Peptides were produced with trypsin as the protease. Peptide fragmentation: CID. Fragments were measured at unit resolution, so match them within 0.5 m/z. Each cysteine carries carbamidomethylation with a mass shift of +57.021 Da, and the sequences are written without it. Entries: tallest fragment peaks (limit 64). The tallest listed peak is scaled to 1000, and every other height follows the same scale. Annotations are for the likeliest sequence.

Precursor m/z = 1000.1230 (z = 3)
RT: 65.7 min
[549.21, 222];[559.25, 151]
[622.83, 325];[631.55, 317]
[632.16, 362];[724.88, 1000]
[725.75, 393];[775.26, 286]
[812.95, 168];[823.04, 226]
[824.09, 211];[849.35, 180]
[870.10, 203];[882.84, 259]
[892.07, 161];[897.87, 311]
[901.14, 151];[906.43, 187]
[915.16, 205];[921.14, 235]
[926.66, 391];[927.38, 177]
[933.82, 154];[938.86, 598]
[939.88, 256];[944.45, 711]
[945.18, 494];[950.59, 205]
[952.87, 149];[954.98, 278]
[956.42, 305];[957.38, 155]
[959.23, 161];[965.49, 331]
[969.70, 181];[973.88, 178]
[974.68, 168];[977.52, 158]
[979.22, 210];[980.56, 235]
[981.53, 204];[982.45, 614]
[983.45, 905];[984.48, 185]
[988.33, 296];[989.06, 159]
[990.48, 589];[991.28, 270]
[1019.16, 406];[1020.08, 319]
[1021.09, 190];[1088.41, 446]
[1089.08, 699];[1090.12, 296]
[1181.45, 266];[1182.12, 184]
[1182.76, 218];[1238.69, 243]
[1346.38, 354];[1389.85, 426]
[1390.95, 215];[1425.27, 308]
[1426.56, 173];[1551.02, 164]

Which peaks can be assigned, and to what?
y9 at 1019.16; b11++ at 632.16; b12++ +W at 724.88; b13++ +T at 775.26; b15++ +TN at 882.84; b16++ +S at 926.66; b17++ +G at 954.98; b18++ +A at 990.48; b20++ +PV at 1088.41; b21++ +W at 1181.45; b22++ +N at 1238.69; b24++ +NT at 1346.38; b24+++ at 897.87; b25++ +S at 1389.85; b26++ +A at 1425.27; b26+++ at 950.59; y9 isotope at 1020.08

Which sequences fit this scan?
* HRPSSSFNTTFWTTNSGAPVWNNTSAM (very strong, 99%)

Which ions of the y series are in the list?
y9.

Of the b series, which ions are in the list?
b11, b12, b13, b15, b16, b17, b18, b20, b21, b22, b24, b25 and b26.

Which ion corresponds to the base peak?
The signal at m/z 724.88 corresponds to b12++, namely the first 12 residues (HRPSSSFNTTFW), charge 2+.

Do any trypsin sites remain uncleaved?
No, none.